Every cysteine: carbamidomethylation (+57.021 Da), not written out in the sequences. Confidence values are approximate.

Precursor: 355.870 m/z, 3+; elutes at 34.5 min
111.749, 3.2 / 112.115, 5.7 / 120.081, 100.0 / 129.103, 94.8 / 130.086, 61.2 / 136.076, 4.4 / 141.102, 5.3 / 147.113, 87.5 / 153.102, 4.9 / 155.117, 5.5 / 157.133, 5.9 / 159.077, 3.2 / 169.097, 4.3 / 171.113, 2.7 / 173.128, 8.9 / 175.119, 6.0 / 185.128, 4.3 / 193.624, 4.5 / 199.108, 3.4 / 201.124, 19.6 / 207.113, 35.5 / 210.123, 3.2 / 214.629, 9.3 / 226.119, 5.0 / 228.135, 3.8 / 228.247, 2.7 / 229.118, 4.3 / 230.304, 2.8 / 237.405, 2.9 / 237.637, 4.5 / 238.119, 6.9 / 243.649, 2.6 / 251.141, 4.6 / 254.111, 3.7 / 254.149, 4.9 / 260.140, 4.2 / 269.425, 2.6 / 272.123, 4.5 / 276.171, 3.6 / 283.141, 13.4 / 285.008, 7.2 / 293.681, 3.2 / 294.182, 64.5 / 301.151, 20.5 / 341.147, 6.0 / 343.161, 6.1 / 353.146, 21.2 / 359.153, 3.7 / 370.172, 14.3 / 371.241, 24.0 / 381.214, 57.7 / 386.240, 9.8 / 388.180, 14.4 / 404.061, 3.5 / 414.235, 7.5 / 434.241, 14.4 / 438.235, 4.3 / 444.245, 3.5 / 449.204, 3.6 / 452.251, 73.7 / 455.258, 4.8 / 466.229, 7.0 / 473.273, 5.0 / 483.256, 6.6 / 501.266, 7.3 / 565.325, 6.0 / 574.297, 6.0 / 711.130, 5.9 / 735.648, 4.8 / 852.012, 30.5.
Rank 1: GKDLSLASFK
ID confidence: high, 99%
Other candidates: nothing close
Mods: none
Molecular formula: C48H80N12O15
Theoretical neutral mass: 1064.5866 Da
Intensity explained: 68%
Bonds covered: 7 of 9
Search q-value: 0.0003
Precursor neutral mass: 1064.588 Da
Annotated peaks: immonium F (120.081) | y1-18 (129.103) | y1-17 (130.086) | y1 (147.113) | int. LA-28 (157.133) | int. AS (159.077) | b2-17 (169.097) | int. LS-28 (173.128) | int. LA (185.128) | b4-17^2 (199.108) | int. LS (201.124) | int. DL (229.118) | y2-18 (276.171) | b3-18 (283.141) | y2 (294.182) | b3 (301.151) | y3 (381.214) | a4 (386.240) | b4 (414.235) | y4-18 (434.241) | int. KDLS (444.245) | y4 (452.251) | a5 (473.273) | b5-18 (483.256) | b5 (501.266)

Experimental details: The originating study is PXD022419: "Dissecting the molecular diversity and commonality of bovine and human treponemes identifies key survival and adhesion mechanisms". Experimental condition: organism: Treponema pedis; material: cell pellet. Digestion: trypsin. Recorded on Q Exactive.